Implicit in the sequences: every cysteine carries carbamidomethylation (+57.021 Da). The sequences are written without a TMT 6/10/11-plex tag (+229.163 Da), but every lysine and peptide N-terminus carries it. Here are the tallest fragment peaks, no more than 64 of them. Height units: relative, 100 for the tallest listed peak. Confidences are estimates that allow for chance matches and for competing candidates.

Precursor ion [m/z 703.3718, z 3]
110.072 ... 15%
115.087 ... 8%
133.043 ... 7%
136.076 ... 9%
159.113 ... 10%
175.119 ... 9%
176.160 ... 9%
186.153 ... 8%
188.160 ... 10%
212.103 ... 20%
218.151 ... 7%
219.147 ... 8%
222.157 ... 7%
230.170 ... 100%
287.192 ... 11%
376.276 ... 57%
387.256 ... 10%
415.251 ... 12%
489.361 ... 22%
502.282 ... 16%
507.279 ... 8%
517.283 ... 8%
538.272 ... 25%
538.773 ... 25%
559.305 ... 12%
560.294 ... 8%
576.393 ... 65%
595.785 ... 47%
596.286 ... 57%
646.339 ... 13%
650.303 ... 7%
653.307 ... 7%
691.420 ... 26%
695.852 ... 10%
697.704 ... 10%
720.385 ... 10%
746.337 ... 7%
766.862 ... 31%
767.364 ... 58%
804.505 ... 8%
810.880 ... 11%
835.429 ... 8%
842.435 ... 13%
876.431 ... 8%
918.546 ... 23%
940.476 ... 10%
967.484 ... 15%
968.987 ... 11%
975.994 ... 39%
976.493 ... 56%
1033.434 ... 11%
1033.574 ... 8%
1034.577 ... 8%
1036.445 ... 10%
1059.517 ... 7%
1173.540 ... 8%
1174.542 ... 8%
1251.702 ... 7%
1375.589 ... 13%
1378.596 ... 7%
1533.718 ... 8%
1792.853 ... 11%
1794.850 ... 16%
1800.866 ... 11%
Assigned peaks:
y1: 376.276
y2: 489.361
y3: 576.393
y4: 691.420
y5: 804.505
y6: 918.546
y7: 1033.574
b1: 287.192
b2: 415.251
b3: 502.282
b4: 559.305
b5: 646.339
b9++: 538.272
b10++: 595.785
b13++: 766.862
b7-NH3: 842.435
b10-NH3: 1173.540
a2: 387.256
tag ion: 230.170
b9++ 13C: 538.773
b10++ 13C: 596.286
y7 13C: 1034.577
b10-NH3 13C: 1174.542
Call: GQSGSGRTDDNLDSLK 0.99
Modified residues: only the fixed ones | Monoisotopic mass: 2107.0911 Da | Precursor mass error: +1.2 ppm | Bonds covered: 12 of 15 | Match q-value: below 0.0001 | Precursor neutral mass: 2107.094 Da

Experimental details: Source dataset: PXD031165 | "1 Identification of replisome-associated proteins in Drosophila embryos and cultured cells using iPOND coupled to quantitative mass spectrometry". Derived from Drosophila melanogaster. Sample conditions: extract: iPOND streptavidin pull-down of EdU-labelled nascent chromatin; multiplexed conditions: EdU pulse and thymidine chase replicates. The digestion used trypsin. Note that fragmentation was by HCD.